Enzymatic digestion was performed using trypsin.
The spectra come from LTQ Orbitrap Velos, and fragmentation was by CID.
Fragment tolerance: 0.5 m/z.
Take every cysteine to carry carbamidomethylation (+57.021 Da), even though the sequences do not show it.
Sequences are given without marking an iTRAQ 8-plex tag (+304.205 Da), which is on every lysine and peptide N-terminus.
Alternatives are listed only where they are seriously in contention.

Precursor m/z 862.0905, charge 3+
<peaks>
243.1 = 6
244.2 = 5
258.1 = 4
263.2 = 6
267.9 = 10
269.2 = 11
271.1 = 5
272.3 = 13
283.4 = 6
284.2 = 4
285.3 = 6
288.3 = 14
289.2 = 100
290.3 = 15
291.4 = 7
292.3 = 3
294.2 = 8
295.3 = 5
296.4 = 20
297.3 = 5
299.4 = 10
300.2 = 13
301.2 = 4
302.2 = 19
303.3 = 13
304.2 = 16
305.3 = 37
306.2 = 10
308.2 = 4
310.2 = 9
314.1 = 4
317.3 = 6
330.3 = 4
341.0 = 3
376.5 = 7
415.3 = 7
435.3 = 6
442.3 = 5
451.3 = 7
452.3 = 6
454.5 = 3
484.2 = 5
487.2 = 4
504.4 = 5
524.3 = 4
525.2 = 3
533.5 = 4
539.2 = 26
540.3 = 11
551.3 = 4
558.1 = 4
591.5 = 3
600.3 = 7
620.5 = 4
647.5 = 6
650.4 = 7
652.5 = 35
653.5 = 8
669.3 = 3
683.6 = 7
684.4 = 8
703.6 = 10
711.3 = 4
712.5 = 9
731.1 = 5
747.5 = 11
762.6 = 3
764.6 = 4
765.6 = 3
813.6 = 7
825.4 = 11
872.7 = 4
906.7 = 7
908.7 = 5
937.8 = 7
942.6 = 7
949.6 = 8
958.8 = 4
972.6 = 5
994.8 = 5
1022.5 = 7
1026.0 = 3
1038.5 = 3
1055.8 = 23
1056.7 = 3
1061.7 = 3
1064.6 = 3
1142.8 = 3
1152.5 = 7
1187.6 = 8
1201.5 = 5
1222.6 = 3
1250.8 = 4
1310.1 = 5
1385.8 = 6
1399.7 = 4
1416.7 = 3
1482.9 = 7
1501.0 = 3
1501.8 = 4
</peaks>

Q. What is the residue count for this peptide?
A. 19 residues in total.

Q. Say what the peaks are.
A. y2 = 289.2, y5 = 652.5, y4 = 539.2, b6 = 1055.8, y2-NH3 = 272.3, y4 iso1 = 540.3, y6-H2O = 747.5, b9-H2O²⁺ = 684.4, y5 iso1 = 653.5, b5 = 942.6, b4 = 813.6, b9 = 1385.8, b2 = 551.3, b6 iso1 = 1056.7, b7 = 1142.8

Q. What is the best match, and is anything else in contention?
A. VFDFELSNEDM(+15.99)ATLLSYNR
Est. probability: 99%

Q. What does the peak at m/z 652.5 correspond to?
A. The ion y5 gives the peak at m/z 652.5; it corresponds to the last 5 residues (LSYNR), charge 1+.

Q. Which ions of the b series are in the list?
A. b2, b4, b5, b6, b7 and b9.

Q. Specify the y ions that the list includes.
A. y2, y4 and y5.